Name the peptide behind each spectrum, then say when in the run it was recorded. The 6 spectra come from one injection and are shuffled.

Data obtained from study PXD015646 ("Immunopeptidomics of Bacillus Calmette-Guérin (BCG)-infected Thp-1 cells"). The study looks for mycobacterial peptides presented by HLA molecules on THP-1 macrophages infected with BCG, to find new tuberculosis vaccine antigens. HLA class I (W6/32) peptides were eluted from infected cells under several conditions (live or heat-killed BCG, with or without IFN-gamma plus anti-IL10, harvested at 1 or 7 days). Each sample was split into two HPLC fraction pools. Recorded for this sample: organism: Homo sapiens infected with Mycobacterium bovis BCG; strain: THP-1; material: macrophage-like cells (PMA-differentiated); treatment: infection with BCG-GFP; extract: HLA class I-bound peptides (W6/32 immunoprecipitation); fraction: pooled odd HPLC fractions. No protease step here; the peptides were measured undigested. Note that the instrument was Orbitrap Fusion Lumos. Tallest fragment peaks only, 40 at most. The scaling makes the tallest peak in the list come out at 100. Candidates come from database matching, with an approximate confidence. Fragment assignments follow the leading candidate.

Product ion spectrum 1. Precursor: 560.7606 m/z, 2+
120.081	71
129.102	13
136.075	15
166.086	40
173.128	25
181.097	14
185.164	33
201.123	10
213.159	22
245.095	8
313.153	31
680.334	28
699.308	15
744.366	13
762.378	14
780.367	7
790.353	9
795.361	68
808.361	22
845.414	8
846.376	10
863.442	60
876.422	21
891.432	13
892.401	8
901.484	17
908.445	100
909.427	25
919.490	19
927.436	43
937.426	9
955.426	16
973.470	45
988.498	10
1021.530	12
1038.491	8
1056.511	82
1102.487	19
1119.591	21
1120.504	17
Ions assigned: 166.09: y1 +F, 313.15: y2 +F, 762.38: y6, 876.42: y7 +N, 973.47: y8 +P, 245.10: b2 +M(ox)P, 808.36: b7, 955.43: b8 +F, 744.37: y6-H2O, 181.10: b2-CH4SO, 790.35: b7-H2O, 891.43: b8-CH4SO, 937.43: b8-H2O, 780.37: a7, 927.44: a8, 1120.50: parent, 120.08: imm. F, 136.08: imm. Y
Proposed peptide: M(ox)PNGKTYFF 99%
Recorded at 56.3 min

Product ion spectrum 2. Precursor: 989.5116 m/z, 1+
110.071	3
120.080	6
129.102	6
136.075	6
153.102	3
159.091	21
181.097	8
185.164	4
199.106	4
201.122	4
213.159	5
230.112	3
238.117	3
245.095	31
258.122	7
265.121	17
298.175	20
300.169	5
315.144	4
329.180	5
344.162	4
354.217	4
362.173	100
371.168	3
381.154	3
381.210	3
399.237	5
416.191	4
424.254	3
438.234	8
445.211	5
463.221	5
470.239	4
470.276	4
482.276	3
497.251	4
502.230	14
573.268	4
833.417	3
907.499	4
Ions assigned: 265.12: y2 +M(ox)V, 362.17: y3 +P, 463.22: y4 +T, 213.16: b2 +VL, 399.24: b3 +W, 470.28: b4 +A, 201.12: y2-CH4SO, 298.18: y3-CH4SO, 344.16: y3-H2O, 445.21: y4-H2O, 502.23: y5-H2O, 573.27: y6-H2O, 185.16: a2, 181.10: internal TP-H2O, 199.11: internal TP, 230.11: internal AGT, 245.10: internal PM(ox), 258.12: internal WA, 300.17: internal LW, 315.14: internal WAG, 416.19: internal WAGT, 159.09: imm. W
Proposed peptide: VLWAGTPM(ox)V 99%
Recorded at 78.4 min

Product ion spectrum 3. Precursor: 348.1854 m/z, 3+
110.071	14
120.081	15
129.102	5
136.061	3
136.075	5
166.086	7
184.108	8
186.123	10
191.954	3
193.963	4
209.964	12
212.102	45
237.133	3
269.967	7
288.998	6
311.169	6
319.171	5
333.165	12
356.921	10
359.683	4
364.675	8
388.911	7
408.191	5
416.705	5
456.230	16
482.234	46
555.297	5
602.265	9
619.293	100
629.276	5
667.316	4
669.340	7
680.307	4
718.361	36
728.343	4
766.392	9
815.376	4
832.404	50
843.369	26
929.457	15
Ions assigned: 482.23: y4, 619.29: y5 +H, 718.36: y6 +V, 359.68: y6^2+, 832.40: y7 +N, 416.71: y7^2+, 929.46: y8 +P, 602.27: y5-NH3, 815.38: y7-NH3, 456.23: y8-H2O^2+, 184.11: internal PN-CO, 212.10: internal PN, 237.13: internal VH, 311.17: internal PNV, 110.07: imm. H, 136.08: imm. Y
Proposed peptide: LPNVHGRSY 99%
Recorded at 31.8 min

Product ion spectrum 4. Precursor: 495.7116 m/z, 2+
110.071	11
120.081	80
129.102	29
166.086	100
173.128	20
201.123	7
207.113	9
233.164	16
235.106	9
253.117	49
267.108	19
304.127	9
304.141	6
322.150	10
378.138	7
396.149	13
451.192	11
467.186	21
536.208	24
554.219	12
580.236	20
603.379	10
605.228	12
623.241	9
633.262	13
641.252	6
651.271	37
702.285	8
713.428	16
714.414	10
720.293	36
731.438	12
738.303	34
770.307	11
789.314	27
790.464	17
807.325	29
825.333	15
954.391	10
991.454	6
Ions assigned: 166.09: y1 +F, 253.12: y2 +S, 322.15: b3 +SPH, 451.19: b4 +E, 580.24: b5 +E, 651.27: b6 +A, 738.30: b7 +S, 825.33: b8 +S, 235.11: y2-H2O, 304.14: b3-H2O, 633.26: b6-H2O, 720.29: b7-H2O, 807.33: b8-H2O, 267.11: internal HE, 378.14: internal HEE-H2O, 396.15: internal HEE, 467.19: internal HEEA, 110.07: imm. H, 120.08: imm. F
Proposed peptide: SPHEEASSF 99%
Recorded at 32.3 min

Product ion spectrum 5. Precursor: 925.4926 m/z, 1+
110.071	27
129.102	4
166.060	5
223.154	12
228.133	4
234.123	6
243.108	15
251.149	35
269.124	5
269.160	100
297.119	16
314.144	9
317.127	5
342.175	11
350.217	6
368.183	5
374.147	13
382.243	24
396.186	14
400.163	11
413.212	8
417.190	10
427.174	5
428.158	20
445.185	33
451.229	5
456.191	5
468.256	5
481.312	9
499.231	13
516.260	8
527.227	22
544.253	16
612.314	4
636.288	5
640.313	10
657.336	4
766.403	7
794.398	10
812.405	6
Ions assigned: 269.16: y2 +HL, 382.24: y3 +I, 481.31: y4 +V, 317.13: b3 +MAN, 374.15: b4 +G, 445.19: b5 +A, 544.25: b6 +V, 657.34: b7 +I, 794.40: b8 +H, 251.15: y2-H2O, 427.17: b5-H2O, 428.16: b5-NH3, 527.23: b6-NH3, 640.31: b7-NH3, 417.19: a5, 516.26: a6, 766.40: a8, 228.13: internal GAV, 243.11: internal ANG, 314.14: internal ANGA, 342.18: internal NGAV, 350.22: internal VIH, 110.07: imm. H
Proposed peptide: MANGAVIHL 99%
Recorded at 54.2 min

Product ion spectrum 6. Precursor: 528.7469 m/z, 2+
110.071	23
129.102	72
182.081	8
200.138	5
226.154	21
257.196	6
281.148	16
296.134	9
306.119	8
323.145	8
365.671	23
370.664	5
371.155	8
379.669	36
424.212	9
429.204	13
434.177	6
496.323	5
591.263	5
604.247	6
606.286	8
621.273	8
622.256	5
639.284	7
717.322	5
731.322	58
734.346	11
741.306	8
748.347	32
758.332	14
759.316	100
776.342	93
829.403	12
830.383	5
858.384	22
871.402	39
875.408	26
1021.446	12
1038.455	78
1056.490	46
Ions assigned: 182.08: y1 +Y, 281.15: y2 +V, 606.29: y5 +TSH, 734.35: y6 +Q, 871.40: y7 +H, 323.15: b3 +QGH, 639.28: b6 +QTS, 776.34: b7 +H, 875.41: b8 +V, 717.32: y6-NH3, 306.12: b3-NH3, 434.18: b4-NH3, 621.27: b6-H2O, 622.26: b6-NH3, 758.33: b7-H2O, 759.32: b7-NH3, 379.67: b7-H2O^2+, 858.38: b8-NH3, 429.20: b8-H2O^2+, 748.35: a7, 110.07: imm. H
Proposed peptide: QGHQTSHVY 99%
Recorded at 23.7 min